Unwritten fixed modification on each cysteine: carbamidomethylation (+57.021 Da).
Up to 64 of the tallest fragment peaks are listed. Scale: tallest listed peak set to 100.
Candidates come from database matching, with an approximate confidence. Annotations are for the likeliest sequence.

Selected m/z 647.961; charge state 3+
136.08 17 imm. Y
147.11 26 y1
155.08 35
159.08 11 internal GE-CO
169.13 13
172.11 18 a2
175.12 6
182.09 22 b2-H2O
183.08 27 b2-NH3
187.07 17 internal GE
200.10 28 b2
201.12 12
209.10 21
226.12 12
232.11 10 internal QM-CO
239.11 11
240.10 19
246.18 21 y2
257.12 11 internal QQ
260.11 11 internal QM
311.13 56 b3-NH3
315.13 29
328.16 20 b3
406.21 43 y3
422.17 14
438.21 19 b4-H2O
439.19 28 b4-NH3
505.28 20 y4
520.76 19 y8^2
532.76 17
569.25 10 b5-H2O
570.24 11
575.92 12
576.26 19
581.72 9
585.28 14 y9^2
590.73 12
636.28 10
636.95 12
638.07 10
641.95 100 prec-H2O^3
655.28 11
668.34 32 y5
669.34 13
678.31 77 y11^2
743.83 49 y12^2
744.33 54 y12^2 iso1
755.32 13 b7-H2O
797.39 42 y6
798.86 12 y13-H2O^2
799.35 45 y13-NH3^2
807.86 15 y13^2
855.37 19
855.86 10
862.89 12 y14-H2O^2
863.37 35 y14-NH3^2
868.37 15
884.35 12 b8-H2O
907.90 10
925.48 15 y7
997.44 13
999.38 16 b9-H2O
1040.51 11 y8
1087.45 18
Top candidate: QAQQMGEEDKEYVCVK - 99%
Elemental formula: C80H128N22O30S2 | Theoretical neutral mass: 1940.8608 Da | Explained intensity: 72% | Backbone bonds with an ion: 13 of 15 | Protein match: PHD finger protein 3 (PHF3, Q92576) | Observed mass: 1940.861 Da

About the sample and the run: The biological material was derived from Homo sapiens. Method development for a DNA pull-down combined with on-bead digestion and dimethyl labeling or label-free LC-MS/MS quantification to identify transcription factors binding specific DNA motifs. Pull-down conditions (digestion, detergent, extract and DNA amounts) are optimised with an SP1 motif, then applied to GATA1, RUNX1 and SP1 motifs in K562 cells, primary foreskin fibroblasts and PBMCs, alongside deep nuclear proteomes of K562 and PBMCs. Sample details: strain: K562; treatment: none (nuclear proteome); extract: nuclear extract, FASP digest; method: label-free, SAX fractionation; fraction: SAX pH 8. Fragmentation technique: HCD.